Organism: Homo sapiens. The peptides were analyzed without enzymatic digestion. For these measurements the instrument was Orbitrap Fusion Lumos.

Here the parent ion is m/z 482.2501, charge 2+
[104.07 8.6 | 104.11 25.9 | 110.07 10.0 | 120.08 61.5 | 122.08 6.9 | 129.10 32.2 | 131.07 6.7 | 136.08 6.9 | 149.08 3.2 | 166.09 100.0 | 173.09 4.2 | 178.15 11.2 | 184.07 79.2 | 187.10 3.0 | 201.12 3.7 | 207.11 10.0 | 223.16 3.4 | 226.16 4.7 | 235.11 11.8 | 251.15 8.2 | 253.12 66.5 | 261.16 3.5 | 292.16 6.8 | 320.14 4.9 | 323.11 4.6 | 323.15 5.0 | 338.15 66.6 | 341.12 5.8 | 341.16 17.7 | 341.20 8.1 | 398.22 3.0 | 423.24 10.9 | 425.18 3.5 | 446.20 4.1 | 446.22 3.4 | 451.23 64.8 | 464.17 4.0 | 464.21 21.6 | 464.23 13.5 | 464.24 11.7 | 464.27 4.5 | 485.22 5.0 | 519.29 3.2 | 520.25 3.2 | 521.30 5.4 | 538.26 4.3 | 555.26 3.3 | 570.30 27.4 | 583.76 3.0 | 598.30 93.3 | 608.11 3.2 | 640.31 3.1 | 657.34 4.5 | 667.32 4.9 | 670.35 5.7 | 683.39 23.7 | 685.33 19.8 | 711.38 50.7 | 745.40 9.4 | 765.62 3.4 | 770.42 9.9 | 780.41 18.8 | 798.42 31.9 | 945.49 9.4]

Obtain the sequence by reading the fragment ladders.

Since the precursor at m/z 482.2501 has charge 2+, its neutral mass is 962.486 Da.

Here is the b series, read from the N-terminus and starting from a proton (1.007):
b? 338.15: +337.14 = residues not identified by this step
b? 451.23: +113.08 = L/I
b? 598.30: +147.07 = F
b? 711.38: +113.08 = L/I
b? 798.42: +87.04 = S
Beyond the last b ion, up to the whole peptide (MH+, less water): 147.06 = F

That gives [gap 337.14]LFLSF; these steps do not settle the rest. L is written for L/I.

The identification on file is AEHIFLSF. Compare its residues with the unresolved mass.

AEH accounts for the 337.14 gap (calc. 337.139).
Whole peptide: calculated 962.486 Da, measured 962.486.

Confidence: confident
Peak labels: imm H = 110.07, imm F = 120.08, y(1) = 166.09, a(2) = 173.09, internal LS = 201.12, internal HI-28 = 223.16, y(2)-18 = 235.11, internal HI = 251.15, y(2) = 253.12, internal IF = 261.16, b(3)-18 = 320.14, b(3) = 338.15, internal HIF = 398.22, a(4) = 423.24, b(4) = 451.23, a(5) = 570.30, b(5) = 598.30, a(6) = 683.39, b(6) = 711.38, y(6)-18 = 745.40, a(7) = 770.42, b(7)-18 = 780.41, b(7) = 798.42